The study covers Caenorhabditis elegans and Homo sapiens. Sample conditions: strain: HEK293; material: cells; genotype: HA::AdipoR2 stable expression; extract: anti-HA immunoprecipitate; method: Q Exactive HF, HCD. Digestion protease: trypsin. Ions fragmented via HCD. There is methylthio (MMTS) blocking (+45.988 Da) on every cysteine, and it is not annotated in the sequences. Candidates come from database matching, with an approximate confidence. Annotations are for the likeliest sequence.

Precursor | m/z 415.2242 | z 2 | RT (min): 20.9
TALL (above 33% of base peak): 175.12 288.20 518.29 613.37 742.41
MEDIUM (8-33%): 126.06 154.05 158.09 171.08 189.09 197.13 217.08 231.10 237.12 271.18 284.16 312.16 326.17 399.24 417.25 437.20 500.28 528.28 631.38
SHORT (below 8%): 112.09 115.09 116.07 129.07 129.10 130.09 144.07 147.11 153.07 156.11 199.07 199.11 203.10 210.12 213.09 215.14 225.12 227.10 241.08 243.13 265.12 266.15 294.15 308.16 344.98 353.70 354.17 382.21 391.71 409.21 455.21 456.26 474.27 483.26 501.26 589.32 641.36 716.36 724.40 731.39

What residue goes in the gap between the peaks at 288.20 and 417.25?
The residue matching the gap of 129.05 is glutamate (E), residue mass 129.04.

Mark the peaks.
112.09 = R-NH3 immonium; 158.09 = y(1)-NH3; 171.08 = a(2); 175.12 = y(1); 197.13 = int LT-H2O; 199.07 = b(2); 203.10 = int TE-CO; 213.09 = int TE-H2O; 215.14 = int LT; 225.12 = int EL-H2O; 231.10 = int TE; 243.13 = int EL; 271.18 = y(2)-NH3; 284.16 = a(3); 288.20 = y(2); 294.15 = b(3)-H2O; 312.16 = b(3); 399.24 = y(3)-H2O; 417.25 = y(3); 500.28 = y(4)-H2O; 501.26 = y(4)-NH3; 518.29 = y(4); 613.37 = y(5)-H2O; 631.38 = y(5)

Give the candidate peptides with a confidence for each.
[Gln->pyro-Glu]-QSLTELR
Posterior probability: 0.99

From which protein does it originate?
Pelle-like serine/threonine-protein kinase pik-1 (pik-1, G5ECP4, Caenorhabditis elegans), residues 233 to 239.

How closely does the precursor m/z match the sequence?
Referenced to the computed m/z of 415.2243, the error is -0.3 ppm.

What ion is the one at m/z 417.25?
The signal at m/z 417.25 is annotated y(3): the last 3 residues (ELR), charge 1+.

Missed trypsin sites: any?
Zero missed sites.